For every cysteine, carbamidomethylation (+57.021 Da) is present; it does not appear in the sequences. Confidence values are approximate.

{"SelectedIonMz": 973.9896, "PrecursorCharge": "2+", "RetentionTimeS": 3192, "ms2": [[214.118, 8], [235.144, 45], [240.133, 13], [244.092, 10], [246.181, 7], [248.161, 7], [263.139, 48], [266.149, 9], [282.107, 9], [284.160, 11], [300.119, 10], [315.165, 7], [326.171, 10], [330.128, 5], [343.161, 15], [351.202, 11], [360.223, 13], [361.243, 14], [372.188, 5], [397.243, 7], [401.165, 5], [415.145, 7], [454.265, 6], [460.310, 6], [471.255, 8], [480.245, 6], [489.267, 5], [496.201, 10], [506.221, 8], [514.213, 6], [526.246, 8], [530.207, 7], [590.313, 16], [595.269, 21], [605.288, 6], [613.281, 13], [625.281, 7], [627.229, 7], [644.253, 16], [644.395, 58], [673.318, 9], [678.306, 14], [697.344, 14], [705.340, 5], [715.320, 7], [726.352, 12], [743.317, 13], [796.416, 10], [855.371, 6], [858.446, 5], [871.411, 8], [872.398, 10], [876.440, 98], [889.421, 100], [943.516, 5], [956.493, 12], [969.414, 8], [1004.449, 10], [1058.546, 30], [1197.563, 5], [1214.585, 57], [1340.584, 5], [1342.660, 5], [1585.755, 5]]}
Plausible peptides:
- VYVGGEKPIDPSDTENVK | 0.99
Elemental formula: C85H135N21O31; Neutral mass: 1945.965 Da; Termini: one end was not made by the enzyme
Annotation: y2 246.181 | y3 360.223 | y4 489.267 | y5 590.313 | y6 705.340 | y8 889.421 | y9 1004.449 | y11 1214.585 | y15 1585.755 | b2 263.139 | b6 605.288 | b9 943.516 | b10 1058.546 | y4-H2O 471.255 | y8-H2O 871.411 | y8-NH3 872.398 | y11-NH3 1197.563 | a2 235.144 | int NV 214.118 | int EN 244.092 | int DPS-H2O 282.107 | int DPS 300.119 | int GEK 315.165 | int PID 326.171 | int ENV 343.161 | int GGEK 372.188 | int PSDT 401.165 | int DPSD 415.145 | int KPID 454.265 | int PSDTE 530.207 | int PIDPSD 625.281 | int PSDTEN 644.253

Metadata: Cleavage enzyme: trypsin. Instrument: Orbitrap Fusion Lumos.